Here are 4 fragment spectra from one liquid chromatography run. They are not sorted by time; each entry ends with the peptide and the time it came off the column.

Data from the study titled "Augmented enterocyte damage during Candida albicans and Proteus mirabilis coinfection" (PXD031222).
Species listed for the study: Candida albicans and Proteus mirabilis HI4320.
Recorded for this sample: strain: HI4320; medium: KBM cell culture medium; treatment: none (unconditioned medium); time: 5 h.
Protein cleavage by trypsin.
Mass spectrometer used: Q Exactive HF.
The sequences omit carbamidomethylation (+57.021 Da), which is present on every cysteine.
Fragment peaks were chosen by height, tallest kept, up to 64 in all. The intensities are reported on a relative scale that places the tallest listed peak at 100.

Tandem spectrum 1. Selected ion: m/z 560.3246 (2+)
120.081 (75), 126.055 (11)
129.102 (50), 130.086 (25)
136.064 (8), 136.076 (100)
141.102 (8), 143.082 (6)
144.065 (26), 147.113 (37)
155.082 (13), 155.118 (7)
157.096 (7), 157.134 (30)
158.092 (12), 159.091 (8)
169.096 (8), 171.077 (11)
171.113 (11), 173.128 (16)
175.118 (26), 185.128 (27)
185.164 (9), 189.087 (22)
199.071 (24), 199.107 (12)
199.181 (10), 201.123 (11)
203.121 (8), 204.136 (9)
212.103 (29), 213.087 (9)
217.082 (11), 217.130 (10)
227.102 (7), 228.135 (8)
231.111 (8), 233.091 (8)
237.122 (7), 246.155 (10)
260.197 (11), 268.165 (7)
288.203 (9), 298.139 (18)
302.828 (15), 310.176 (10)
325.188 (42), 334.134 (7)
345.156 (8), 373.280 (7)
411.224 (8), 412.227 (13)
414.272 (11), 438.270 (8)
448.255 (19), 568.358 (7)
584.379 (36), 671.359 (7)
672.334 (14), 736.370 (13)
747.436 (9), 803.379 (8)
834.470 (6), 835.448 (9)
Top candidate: IATSYPNLLK (firm)
Labelled peaks: 136.076 -> immonium Y | 129.102 -> y1-H2O | 325.188 -> PNL internal | 147.113 -> y1 | 584.379 -> y5 | 157.134 -> a2 | 185.128 -> b2 | 130.086 -> y1-NH3 | 260.197 -> y2 | 747.436 -> y6 | 438.270 -> PNLL internal | 373.280 -> y3 | 268.165 -> b3-H2O | 834.470 -> y7
Recorded at 65.8 min

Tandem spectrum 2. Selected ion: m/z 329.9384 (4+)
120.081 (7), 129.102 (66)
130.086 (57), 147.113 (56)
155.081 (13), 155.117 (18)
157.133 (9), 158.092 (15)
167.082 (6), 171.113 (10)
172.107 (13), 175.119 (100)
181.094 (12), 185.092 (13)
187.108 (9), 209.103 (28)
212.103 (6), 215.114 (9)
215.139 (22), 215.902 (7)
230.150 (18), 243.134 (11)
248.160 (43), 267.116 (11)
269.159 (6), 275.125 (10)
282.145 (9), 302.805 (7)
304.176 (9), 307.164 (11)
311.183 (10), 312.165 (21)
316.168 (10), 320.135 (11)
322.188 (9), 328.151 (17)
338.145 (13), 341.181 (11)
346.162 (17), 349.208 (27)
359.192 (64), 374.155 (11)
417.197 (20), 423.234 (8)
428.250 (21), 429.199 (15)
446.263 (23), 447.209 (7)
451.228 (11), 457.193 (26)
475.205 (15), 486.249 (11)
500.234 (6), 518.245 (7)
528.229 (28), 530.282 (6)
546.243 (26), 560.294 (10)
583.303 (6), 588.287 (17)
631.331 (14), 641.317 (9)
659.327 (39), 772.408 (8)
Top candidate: IEAHHAIVPTTK (firm)
Labelled peaks: 129.102 -> y1-H2O | 130.086 -> y1-NH3 | 147.113 -> y1 | 248.160 -> y2 | 659.327 -> b6 | 349.208 -> y3 | 446.263 -> y4 | 215.139 -> a2 | 428.250 -> y4-H2O | 417.197 -> AHHA internal | 230.150 -> y2-H2O | 346.162 -> AHH internal | 588.287 -> b5 | 475.205 -> EAHH internal | 631.331 -> a6 | 338.145 -> EAH internal | 243.134 -> b2 | 451.228 -> b4 | 320.135 -> EAH-H2O internal | 560.294 -> a5 | 641.317 -> b6-H2O | 322.188 -> HAI internal | 423.234 -> a4 | 772.408 -> b7
Recorded at 20.0 min

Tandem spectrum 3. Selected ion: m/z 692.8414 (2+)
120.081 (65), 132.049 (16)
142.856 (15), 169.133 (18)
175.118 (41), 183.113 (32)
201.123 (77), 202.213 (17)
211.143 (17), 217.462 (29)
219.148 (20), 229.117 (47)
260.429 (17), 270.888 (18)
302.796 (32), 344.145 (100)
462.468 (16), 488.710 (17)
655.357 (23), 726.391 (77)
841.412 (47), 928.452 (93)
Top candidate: LDDLSDAFSVFR (firm)
Labelled peaks: 344.145 -> b3 | 928.452 -> y8 | 201.123 -> a2 | 726.391 -> y6 | 120.081 -> immonium F | 229.117 -> b2 | 841.412 -> y7 | 175.118 -> y1 | 655.357 -> y5
Recorded at 151.2 min

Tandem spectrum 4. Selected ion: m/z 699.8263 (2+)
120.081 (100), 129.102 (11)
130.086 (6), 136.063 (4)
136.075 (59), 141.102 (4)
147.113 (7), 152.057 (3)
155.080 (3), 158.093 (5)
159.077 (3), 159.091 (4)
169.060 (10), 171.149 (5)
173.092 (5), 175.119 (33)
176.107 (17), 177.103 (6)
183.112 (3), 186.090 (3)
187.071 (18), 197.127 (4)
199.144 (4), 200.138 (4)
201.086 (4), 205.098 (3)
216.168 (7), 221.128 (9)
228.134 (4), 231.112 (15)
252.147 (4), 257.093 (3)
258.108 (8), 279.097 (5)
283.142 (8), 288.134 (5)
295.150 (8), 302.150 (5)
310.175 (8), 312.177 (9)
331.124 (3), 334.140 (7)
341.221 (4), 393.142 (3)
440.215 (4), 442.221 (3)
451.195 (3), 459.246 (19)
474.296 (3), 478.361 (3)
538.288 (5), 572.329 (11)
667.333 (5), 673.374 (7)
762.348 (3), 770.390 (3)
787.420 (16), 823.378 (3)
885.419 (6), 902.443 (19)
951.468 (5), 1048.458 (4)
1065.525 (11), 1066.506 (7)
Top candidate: EGFYDNTIFHR (firm)
Labelled peaks: 120.081 -> immonium F | 136.075 -> immonium Y | 175.119 -> y1 | 459.246 -> y3 | 902.443 -> y7 | 187.071 -> b2 | 787.420 -> y6 | 572.329 -> y4 | 169.060 -> b2-H2O | 312.177 -> y2 | 295.150 -> y2-NH3 | 673.374 -> y5 | 334.140 -> b3 | 177.103 -> GF-CO internal | 885.419 -> y7-NH3 | 279.097 -> YD internal | 158.093 -> y1-NH3 | 442.221 -> y3-NH3 | 159.077 -> a2 | 331.124 -> DNT internal | 770.390 -> y6-NH3 | 205.098 -> GF internal | 393.142 -> YDN internal
Recorded at 72.7 min